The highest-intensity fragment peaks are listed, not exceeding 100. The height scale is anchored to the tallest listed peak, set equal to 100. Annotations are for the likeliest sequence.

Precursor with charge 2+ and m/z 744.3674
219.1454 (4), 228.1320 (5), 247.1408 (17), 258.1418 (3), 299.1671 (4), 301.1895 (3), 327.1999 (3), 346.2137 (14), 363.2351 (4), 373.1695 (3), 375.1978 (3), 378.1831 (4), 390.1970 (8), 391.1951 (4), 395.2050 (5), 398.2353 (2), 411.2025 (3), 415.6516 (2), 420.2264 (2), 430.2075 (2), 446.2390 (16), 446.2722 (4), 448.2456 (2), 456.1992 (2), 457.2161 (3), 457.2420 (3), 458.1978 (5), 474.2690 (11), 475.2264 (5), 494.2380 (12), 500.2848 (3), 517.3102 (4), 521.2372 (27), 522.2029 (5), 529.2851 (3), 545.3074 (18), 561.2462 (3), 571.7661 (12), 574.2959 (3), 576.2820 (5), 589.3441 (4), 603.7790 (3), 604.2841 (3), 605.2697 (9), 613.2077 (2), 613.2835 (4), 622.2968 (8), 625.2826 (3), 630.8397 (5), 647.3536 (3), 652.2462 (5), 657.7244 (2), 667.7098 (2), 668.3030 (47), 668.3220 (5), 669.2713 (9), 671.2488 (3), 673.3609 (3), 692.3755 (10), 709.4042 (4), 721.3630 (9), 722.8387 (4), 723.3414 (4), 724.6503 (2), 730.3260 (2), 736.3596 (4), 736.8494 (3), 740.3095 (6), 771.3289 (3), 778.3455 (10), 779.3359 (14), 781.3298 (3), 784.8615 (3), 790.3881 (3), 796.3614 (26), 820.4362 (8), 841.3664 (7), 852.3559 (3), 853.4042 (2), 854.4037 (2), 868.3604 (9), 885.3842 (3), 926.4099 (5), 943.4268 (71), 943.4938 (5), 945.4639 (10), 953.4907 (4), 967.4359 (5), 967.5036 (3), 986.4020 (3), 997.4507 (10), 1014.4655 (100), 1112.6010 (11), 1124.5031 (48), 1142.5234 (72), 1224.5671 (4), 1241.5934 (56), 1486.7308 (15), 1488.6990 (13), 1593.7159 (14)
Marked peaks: 219.1454 (a2) | 228.1320 (internal VQ) | 247.1408 (b2) | 258.1418 (y2-NH3) | 327.1999 (internal VVQ) | 346.2137 (b3) | 373.1695 (y3-NH3) | 390.1970 (y3) | 398.2353 (internal VVQA) | 446.2390 (internal VQAF) | 446.2722 (a4) | 457.2420 (b4-NH3) | 474.2690 (b4) | 475.2264 (internal QAFQ) | 494.2380 (internal AFQF) | 517.3102 (a5) | 521.2372 (y4) | 522.2029 (internal QFMD) | 545.3074 (b5) | 571.7661 (y9 2+) | 668.3030 (y5) | 692.3755 (b6) | 778.3455 (y6-H2O) | 779.3359 (y6-NH3) | 796.3614 (y6) | 820.4362 (b7) | 926.4099 (y7-NH3) | 943.4268 (y7) | 967.5036 (b8) | 997.4507 (y8-NH3) | 1014.4655 (y8) | 1124.5031 (y9-H2O) | 1142.5234 (y9) | 1224.5671 (y10-NH3) | 1241.5934 (y10)
Leading candidate: FVVQAFQFMDQK
Certainty: firm
Modifications: none
Error: -5.1 ppm
Explained intensity: 69%
Bonds covered: 8 of 11
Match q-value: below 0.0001
Protein: Zona pellucida sperm-binding protein 4-like (LOC118492916, A0A8D0CNQ3)
Position in protein: 474-485
Residues the ladder does not order: F1-V2, D10-K12

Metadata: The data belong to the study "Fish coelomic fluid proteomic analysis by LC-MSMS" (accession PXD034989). The protease here was trypsin. The instrument in this experiment was timsTOF Pro.